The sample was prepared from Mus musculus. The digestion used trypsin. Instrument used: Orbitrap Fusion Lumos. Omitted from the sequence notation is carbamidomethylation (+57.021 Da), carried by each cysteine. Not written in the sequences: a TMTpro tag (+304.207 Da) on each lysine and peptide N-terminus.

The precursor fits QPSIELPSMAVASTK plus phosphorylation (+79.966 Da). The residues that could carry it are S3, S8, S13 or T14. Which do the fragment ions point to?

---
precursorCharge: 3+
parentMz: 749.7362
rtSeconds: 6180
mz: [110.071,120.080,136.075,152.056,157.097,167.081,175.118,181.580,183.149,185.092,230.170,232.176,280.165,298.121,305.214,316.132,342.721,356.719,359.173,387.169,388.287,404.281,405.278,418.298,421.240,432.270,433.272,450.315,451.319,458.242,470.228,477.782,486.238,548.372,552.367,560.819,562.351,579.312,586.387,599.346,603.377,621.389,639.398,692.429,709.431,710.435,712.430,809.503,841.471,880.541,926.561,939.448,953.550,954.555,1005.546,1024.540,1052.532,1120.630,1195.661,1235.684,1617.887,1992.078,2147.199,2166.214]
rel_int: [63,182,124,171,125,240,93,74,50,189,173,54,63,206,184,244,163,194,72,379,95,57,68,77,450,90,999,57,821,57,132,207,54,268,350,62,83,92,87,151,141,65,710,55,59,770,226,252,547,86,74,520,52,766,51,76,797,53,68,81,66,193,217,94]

The assignment to S3 agrees with b5 at 939.448, b6 at 1052.532 and y9 at 1195.661, while the assignment to S8 does not. Agreement with y3 at 639.398, y4 at 710.435 and b6 at 1052.532 is found for S3 but not for S13. Looking at y3 at 639.398, y4 at 710.435 and b6 at 1052.532, the match is with S3, not with T14. Site assignment: S3 (QPS(ph)IELPSMAVASTK).

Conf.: almost certain, 99%
Annotation: 157.097 -> internal PS-CO, 167.081 -> internal PS-H2O, 185.092 -> internal PS, 298.121 -> internal PSM-H2O, 305.214 -> cleaved tag, 316.132 -> internal PSM, 387.169 -> internal PSMA, 405.278 -> a1, 433.272 -> b1, 451.319 -> y1, 486.238 -> internal PSMAV, 552.367 -> y2, 599.346 -> b3-H3PO4, 621.389 -> y3-H2O, 639.398 -> y3, 692.429 -> y4-H2O, 710.435 -> y4, 712.430 -> b4-H3PO4, 809.503 -> y5, 841.471 -> b5-H3PO4, 880.541 -> y6, 939.448 -> b5, 954.555 -> b6-H3PO4, 1024.540 -> a6, 1052.532 -> b6, 1195.661 -> y9